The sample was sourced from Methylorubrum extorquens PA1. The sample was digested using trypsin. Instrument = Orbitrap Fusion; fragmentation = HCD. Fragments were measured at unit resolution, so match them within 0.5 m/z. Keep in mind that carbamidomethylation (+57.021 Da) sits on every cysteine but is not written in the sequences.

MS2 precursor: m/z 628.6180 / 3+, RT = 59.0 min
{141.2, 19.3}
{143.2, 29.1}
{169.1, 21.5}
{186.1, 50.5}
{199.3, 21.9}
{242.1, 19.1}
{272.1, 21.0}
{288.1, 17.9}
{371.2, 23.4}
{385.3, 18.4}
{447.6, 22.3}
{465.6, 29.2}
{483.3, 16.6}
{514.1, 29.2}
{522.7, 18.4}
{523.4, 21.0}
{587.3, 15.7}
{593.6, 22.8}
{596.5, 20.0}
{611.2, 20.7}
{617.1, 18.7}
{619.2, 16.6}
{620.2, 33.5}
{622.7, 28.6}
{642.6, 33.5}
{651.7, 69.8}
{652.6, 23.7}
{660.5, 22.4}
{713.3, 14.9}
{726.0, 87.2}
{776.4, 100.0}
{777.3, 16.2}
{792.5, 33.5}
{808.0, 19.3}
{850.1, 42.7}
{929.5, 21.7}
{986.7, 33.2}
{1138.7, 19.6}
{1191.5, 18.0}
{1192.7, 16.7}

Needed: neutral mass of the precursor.
M = (m/z − 1.00728) × 3 = 1882.832 Da.

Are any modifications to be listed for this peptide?
No, none.

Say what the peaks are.
b2-17 169.1; b2 186.1; y2 272.1; y3 371.2; y7^2 465.6; y4-17 483.3; y8^2 522.7; y9-18^2 587.3; y9^2 596.5; y5-18 611.2; precursor-18^3 622.7; y10^2 660.5; y11^2 726.0; y12^2 776.4; y6 792.5; y13^2 850.1; y7 929.5; y9 1191.5

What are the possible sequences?
ANFTMQFDHYEEVPR (99%)